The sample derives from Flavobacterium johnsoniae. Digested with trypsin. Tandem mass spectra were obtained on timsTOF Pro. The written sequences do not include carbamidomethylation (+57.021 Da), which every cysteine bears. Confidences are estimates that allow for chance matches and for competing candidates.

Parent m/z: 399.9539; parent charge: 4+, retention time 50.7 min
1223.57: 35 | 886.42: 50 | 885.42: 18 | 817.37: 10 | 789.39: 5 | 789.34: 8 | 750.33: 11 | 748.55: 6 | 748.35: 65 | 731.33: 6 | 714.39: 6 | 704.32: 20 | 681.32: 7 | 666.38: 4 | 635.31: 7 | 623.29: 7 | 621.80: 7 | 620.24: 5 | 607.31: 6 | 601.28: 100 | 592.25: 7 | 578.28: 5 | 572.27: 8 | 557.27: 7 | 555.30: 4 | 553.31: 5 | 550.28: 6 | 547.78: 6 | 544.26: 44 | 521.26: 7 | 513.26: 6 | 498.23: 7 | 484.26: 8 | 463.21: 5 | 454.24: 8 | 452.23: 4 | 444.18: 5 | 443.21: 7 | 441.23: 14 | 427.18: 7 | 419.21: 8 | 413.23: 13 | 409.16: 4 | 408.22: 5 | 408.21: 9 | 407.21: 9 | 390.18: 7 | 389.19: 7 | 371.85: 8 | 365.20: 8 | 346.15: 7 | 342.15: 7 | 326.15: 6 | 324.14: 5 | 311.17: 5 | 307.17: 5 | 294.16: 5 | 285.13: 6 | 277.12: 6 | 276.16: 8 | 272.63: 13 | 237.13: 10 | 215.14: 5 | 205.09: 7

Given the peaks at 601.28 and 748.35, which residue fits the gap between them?
Measured gap 147.07 versus residue mass 147.07: a match to phenylalanine (F).

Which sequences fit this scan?
* ELLEAGVHFGHMTR	confident

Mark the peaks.
276.16 (y2), 407.21 (y3), 544.26 (y4), 272.63 (y4²⁺), 601.28 (y5), 748.35 (y6), 885.42 (y7), 443.21 (y7²⁺), 521.26 (y9²⁺), 452.23 (y12³⁺), 389.19 (y3-H2O), 390.18 (y3-NH3), 731.33 (y6-NH3), 547.78 (y10-H2O²⁺), 1223.57 (y11-H2O), 215.14 (a2), 237.13 (int. VH), 285.13 (int. HF), 294.16 (int. GVH), 342.15 (int. HFG)

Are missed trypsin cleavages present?
No, none.

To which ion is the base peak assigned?
m/z 601.28 is identified as y5, representing the last 5 residues (GHMTR), charge 1+.

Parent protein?
Small ribosomal subunit protein uS2 (rpsB, A5FJG9), residues 9 to 22.